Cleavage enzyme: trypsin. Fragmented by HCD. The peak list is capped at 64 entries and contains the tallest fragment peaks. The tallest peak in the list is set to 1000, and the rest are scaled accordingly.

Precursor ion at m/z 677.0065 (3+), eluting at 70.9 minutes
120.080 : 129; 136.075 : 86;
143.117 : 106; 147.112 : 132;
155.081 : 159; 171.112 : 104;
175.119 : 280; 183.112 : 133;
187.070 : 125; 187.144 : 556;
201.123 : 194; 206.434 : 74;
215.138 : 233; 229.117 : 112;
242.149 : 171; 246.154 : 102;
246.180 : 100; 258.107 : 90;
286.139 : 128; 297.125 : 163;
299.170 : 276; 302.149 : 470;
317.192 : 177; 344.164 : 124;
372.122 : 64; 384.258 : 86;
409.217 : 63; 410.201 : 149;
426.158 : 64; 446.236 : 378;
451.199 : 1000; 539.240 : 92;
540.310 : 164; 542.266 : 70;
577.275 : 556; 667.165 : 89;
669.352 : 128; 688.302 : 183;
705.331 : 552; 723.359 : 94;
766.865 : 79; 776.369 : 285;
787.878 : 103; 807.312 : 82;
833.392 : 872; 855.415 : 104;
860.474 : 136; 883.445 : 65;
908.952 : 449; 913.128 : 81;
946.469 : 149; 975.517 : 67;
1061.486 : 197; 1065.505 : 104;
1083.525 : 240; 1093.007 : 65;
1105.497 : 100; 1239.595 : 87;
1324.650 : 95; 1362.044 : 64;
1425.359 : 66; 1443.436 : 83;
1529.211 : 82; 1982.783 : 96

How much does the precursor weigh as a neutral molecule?
Taking the proton mass 1.00728 off the m/z and then multiplying by 3 gives 2027.998 Da.

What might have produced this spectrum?
* LQGLQEEGLDLGAQMEAAR (prob. 0.99)

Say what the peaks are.
143.117: int(GL-28), 171.112: int(GL), 175.119: y1, 187.070: int(EG), 201.123: int(LD-28), 229.117: int(LD), 242.149: b2, 246.154: y2, 258.107: int(QE), 286.139: int(GLD), 299.170: b3, 317.192: y3, 344.164: y6-18^2, 446.236: y4, 540.310: b5, 577.275: y5, 669.352: b6, 688.302: y6-17, 705.331: y6, 776.369: y7, 833.392: y8, 855.415: b8, 946.469: y9, 1061.486: y10, 1065.505: b10-18, 1083.525: b10, 1324.650: b13

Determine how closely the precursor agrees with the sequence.
The expected m/z is 677.0055, making the error +1.5 ppm.

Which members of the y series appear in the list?
y1, y2, y3, y4, y5, y6, y7, y8, y9 and y10.

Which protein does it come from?
Nesprin-3 (SYNE3, Q6ZMZ3), residues 591 to 609.

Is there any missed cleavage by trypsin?
No missed sites.